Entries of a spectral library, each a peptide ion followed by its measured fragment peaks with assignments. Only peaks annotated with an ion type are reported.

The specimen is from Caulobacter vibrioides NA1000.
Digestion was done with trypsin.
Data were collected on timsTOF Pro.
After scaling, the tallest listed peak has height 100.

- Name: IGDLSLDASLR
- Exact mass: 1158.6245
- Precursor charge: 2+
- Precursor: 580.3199
MZ Intensity ion
271.177 1.37 y2-NH3
286.139 34.79 b3
288.201 2.32 y2
316.151 3.91 internal DLS
373.172 10.02 internal GDLS
375.235 6.59 y3
381.209 2.06 y7 2+
429.241 3.96 y4-NH3
446.270 29.27 y4
468.243 8.50 b5-H2O
544.275 2.29 y5-NH3
561.297 49.85 y5
656.368 1.55 y6-H2O
674.381 52.69 y6
714.364 2.03 b7
743.398 4.52 y7-H2O
761.413 100.00 y7
856.478 1.75 y8-H2O
874.500 18.54 y8
989.527 24.77 y9
1028.537 3.81 y10-H2O
1046.546 49.56 y10
Probability correct: 0.99

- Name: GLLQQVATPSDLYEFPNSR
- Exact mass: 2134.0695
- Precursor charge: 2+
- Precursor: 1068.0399
MZ Intensity ion
412.256 6.87 b4
473.247 63.21 y4
523.284 8.57 b5-NH3
540.310 29.56 b5
620.316 34.47 y5
621.377 5.04 b6-H2O
622.350 13.29 b6-NH3
639.383 77.18 b6
710.423 44.45 b7
749.361 11.69 y6
793.455 29.28 b8-H2O
811.467 100.00 b8
912.424 19.21 y7
1025.523 7.19 y8
1227.573 6.05 y10
1324.616 58.04 y11
1425.682 10.45 y12
1496.711 19.02 y13
1964.980 12.65 y17
Probability correct: 0.99

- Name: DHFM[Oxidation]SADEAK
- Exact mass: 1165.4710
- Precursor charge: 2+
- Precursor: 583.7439
MZ Intensity ion
201.126 13.42 y2-NH3
235.081 16.14 b2-H2O
253.092 42.77 b2
329.183 22.85 y3-H2O
347.190 26.83 y3
400.163 21.18 b3
533.264 15.93 y5
574.735 39.40 parent-H2O 2+
620.294 21.18 y6
914.380 100.00 y8
Probability correct: 0.99